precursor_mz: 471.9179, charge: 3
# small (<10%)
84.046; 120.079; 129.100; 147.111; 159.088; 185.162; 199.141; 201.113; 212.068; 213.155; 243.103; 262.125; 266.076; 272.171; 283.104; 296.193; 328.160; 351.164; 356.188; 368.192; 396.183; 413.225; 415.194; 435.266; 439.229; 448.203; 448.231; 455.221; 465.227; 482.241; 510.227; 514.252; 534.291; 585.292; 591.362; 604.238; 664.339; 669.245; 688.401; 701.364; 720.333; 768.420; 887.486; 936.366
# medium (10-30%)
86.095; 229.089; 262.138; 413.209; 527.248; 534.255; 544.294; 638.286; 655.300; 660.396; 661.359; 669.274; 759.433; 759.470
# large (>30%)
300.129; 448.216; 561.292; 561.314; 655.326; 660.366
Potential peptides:
1. NNALNQVVLWDK (confident)
PTMs: none; Precursor error: -6.6 ppm; Explained intensity: 55%; Cleavages seen: 10 of 11; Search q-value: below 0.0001; Protein match: Signal peptidase complex subunit 3 (SPCS3, P61009); Location: 97-108; Neutral mass: 1412.732 Da
Peak assignments:
147.111	y1
262.138	y2
448.216	y3
561.314	y4
660.366	y5
759.433	y6
887.486	y7
229.089	b2
300.129	b3
413.209	b4
527.248	b5
655.326	b6
129.100	y1-H2O
212.068	b2-NH3
283.104	b3-NH3
396.183	b4-NH3
510.227	b5-NH3
638.286	b6-NH3
199.141	int(VV)
356.188	int(LNQ)
415.194	int(LWD)
86.095	imm(L/I)
159.088	imm(W)

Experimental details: The material is from Homo sapiens. Protein cleavage by trypsin. MS/MS acquired on TripleTOF 5600.